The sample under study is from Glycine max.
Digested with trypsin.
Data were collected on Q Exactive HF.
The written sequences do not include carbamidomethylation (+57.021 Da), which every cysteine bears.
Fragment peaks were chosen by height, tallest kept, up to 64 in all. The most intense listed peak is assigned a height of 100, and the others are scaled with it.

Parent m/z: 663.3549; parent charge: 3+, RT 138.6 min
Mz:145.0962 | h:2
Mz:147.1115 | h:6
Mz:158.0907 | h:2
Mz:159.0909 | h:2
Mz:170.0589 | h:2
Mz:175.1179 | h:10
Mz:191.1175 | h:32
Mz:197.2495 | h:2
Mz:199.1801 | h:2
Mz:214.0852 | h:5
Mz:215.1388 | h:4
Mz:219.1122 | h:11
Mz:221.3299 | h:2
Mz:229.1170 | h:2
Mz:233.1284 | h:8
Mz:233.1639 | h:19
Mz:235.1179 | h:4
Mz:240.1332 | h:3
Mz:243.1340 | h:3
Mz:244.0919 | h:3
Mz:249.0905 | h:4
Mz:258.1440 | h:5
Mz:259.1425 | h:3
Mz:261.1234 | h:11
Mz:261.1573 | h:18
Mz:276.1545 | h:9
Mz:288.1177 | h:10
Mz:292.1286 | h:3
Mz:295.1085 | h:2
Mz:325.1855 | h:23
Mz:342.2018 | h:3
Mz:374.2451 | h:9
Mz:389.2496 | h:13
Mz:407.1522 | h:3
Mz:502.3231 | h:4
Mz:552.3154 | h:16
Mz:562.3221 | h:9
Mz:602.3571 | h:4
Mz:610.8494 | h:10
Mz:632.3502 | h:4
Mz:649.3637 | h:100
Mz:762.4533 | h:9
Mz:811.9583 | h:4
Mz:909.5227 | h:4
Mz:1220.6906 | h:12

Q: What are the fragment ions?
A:
ion	m/z
y1	175.1179
y3	389.2496
y4	552.3154
y5	649.3637
y5^2	325.1855
y6	762.4533
y7	909.5227
b2	261.1573
b3	374.2451
b5	602.3571
y1-17	158.0907
y2-17	259.1425
y5-17	632.3502
a2	233.1639
internal AF-28	191.1175
internal LT	215.1388
internal AF	219.1122
internal LD	229.1170
internal PY-28	233.1284
internal QD	244.0919
internal PY	261.1234
internal YQ	292.1286
internal ILD	342.2018

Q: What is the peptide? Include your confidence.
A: LFILDYQDAFIPYLTR
Probability correct: 0.99
Lower-ranked matches: nothing close

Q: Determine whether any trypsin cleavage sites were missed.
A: None present.

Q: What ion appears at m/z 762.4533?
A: m/z: 762.4533 | Ion: y6 | Description: the last 6 residues (IPYLTR), charge 1+